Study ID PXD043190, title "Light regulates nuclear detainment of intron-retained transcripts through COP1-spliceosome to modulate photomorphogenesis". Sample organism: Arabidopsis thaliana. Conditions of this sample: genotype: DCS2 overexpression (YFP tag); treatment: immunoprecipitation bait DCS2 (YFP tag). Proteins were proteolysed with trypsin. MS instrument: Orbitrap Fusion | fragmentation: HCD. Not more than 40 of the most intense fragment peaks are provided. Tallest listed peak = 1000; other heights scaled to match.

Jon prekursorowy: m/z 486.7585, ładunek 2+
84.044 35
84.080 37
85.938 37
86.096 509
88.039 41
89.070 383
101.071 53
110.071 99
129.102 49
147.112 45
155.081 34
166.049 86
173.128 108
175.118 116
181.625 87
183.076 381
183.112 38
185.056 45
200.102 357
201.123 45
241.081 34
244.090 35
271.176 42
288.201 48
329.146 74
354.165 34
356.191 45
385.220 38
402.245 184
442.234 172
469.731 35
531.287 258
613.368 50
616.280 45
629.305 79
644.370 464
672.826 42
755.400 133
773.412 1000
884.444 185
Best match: AQELENLR (confidence 99%)
Modifications: none | Theoretical neutral mass: 971.5036 Da | Explained intensity: 70% | Precursor neutral mass: 971.502 Da | Order taken from the database: A1-Q2
Labelled peaks: y(1) = 175.118, y(2) = 288.201, y(3) = 402.245, y(4) = 531.287, y(5) = 644.370, y(6) = 773.412, b(2) = 200.102, b(3) = 329.146, y(2)-NH3 = 271.176, y(3)-NH3 = 385.220, y(6)-H2O = 755.400, y(7)-NH3 = 884.444, b(2)-NH3 = 183.076, int EN = 244.090, immonium E-H2O = 84.044, immonium L/I = 86.096, immonium Q = 101.071